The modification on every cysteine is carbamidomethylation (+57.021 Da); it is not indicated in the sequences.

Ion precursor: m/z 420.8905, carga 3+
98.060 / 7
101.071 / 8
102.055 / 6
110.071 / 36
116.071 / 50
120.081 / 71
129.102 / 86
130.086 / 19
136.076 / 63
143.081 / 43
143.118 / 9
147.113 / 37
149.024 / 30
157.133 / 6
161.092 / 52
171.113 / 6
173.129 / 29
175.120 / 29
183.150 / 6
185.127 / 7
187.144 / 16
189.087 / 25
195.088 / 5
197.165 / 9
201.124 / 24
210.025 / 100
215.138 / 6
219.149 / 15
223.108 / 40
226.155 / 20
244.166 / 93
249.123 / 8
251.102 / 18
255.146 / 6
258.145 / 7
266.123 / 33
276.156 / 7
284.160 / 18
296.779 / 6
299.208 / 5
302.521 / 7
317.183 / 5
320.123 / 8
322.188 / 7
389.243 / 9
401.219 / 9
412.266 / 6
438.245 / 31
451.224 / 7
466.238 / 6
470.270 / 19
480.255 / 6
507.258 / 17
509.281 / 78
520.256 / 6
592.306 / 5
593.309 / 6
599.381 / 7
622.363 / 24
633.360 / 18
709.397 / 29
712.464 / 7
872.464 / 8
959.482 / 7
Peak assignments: 147.113 = y1; 244.166 = y2; 438.245 = y4; 509.281 = y5; 255.146 = y5++; 622.363 = y6; 709.397 = y7; 872.464 = y8; 959.482 = y9; 480.255 = y9++; 189.087 = b2; 129.102 = y1-H2O; 130.086 = y1-NH3; 226.155 = y2-H2O; 284.160 = b3-H2O; 161.092 = a2; 266.123 = internal-AGH; 110.071 = immonium H; 136.076 = immonium Y
Best hit: STLSYSIAGHPK
Assignment confidence: almost certain
Not ruled out: none
Calculated mass: 1259.6510 Da
Intensity explained: 48%
Cleavages seen: 9 of 11
Protein's organism: Frankia alni
Order taken from the database: S1-T2, G9-H10

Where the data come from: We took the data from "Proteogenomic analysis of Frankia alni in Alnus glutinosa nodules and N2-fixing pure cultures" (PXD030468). Sample from Frankia alni. Proteogenomic comparison of the nitrogen-fixing actinobacterium Frankia alni in symbiosis (Alnus glutinosa root nodules, 21 days after inoculation) with nitrogen-replete pure cultures grown on propionate and ammonium. Proteins were quantified by spectral counting to find those more or less abundant in nodules. Experimental condition: strain: ACN14a. Proteolysis was carried out with trypsin. Which instrument? Q Exactive HF.